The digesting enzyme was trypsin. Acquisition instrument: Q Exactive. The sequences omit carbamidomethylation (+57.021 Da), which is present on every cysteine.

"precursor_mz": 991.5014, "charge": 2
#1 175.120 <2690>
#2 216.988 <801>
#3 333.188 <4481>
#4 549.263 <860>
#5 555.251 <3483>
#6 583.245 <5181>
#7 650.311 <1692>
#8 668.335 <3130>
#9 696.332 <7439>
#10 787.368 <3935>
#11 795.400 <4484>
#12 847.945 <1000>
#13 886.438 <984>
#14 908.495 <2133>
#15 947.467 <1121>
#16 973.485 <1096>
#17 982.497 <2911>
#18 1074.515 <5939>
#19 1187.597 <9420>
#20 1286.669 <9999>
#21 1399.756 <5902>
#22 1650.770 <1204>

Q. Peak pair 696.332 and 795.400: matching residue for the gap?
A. The gap equals 99.068 and corresponds to valine (V), which has a residue mass of 99.068.

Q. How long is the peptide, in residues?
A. Residue count: 19.

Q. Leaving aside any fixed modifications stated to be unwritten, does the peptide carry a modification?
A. No modification to report.

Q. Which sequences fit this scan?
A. ASETGHLVLSTVHTTDASR (high, 99%)

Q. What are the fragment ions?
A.
1286.669: y_12
1187.597: y_11
696.332: b_7
1074.515: y_10
1399.756: y_13
583.245: b_6
795.400: b_8
333.188: y_3
787.368: y_7
555.251: a_6
668.335: a_7
982.497: p-H2O++
175.120: y_1
650.311: y_6
947.467: y_18-NH3++
847.945: y_16++
886.438: y_8
549.263: y_5